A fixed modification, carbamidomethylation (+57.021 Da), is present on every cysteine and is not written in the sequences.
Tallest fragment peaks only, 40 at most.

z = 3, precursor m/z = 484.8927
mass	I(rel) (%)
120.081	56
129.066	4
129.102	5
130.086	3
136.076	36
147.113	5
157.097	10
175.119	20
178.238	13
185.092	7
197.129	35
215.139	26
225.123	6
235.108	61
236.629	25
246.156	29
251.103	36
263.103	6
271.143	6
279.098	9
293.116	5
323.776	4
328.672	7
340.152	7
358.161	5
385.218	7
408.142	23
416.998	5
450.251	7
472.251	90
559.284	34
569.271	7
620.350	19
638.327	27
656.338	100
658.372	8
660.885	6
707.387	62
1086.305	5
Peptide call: EIDYEFPSPEAR - high, 99%
Elemental formula: C65H93N15O23
Calculated monoisotopic mass: 1451.6569 Da
Precursor mass error: -0.4 ppm
Matched intensity: 68%
Bonds covered: 6 of 11
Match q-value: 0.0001
Species: Trichoplusia ni
Precursor neutral mass: 1451.656 Da
Order taken from the database: E1-D3, Y4-F6, P9-E10
Explained peaks: y6 656.338, y4 472.251, immonium F 120.081, immonium Y 136.076, int(DY-CO) 251.103, y5 559.284, y2 246.156, y6-H2O 638.327, a2 215.139, y4²⁺ 236.629, int(DYE) 408.142, y1 175.119, int(PS-CO) 157.097, int(DY) 279.098, int(PS) 185.092, y6²⁺ 328.672, b3-H2O 340.152, b2-H2O 225.123, y5-H2O²⁺ 271.143, int(YE) 293.116, b3 358.161

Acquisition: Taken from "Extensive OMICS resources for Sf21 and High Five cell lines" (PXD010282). The study's record names Spodoptera frugiperda and Trichoplusia ni. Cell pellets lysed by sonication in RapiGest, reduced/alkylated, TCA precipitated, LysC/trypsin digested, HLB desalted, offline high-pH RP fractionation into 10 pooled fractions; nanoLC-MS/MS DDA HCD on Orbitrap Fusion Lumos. The sample: strain: High Five; material: cells; extract: tryptic peptides, high pH reversed-phase prefractionated; method: MaxQuant Andromeda peak list, HCD FTMS. The peptides result from digestion with trypsin. Processing: isotope clusters collapsed and converted to charge 1; other peaks left as measured.